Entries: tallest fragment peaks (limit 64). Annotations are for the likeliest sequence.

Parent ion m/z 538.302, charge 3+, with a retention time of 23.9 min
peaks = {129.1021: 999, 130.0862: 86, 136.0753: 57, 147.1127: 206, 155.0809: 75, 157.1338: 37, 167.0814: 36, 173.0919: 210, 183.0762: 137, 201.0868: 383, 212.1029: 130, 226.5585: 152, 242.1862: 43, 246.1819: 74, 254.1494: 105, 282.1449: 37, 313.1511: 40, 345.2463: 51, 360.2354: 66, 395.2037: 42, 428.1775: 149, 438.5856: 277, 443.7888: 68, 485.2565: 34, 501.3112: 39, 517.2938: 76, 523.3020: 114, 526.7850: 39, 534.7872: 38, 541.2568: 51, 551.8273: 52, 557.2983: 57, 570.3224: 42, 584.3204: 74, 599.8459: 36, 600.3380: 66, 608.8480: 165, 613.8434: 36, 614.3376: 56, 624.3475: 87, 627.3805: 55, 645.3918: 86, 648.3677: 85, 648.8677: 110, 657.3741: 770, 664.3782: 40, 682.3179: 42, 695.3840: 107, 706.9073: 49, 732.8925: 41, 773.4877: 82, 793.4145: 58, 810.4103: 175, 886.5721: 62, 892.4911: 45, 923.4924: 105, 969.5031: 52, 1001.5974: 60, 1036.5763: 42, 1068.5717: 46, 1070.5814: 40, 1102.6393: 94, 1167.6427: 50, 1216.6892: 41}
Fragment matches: y1-H2O+ (129.10); y12++ (657.37); b2+ (201.09); y12+++ (438.59); a2+ (173.09); y1+ (147.11); y11++ (608.85); PNTD internal (428.18); b2-H2O+ (183.08); PN internal (212.10); y12-H2O++ 13C (648.87); y10+ (1102.64); y1-NH3+ (130.09); y6+ (645.39); y12-H2O++ (648.37); y7+ (773.49); y5+ (517.29); y2+ (246.18); y8++ (443.79); y11-NH3++ (600.34); y8+ (886.57); y9+ (1001.60); y6-H2O+ (627.38); y10++ (551.83); y3+ (345.25); y13++ (706.91); IK internal (242.19); y11+ (1216.69); PNT internal (313.15); b3-H2O+ (282.14); y11-H2O++ (599.85)
Proposed peptides:
1. EAVPNTDIKKGDVVK: confident
Elemental formula: C70H121N19O24; Theoretical neutral mass: 1611.8832 Da; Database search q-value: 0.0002; From protein: Large ribosomal subunit protein uL14 (rplN, H9UD87); Residues: 45-59; Protein's organism: Fervidobacterium pennivorans; Order not fixed by the main ion series: E1-A2, G11-D12

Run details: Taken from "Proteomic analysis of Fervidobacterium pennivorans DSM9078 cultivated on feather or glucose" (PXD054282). The sample under study is from Fervidobacterium pennivorans DSM 9078. The protease here was trypsin. MS/MS acquired on Orbitrap Exploris 480.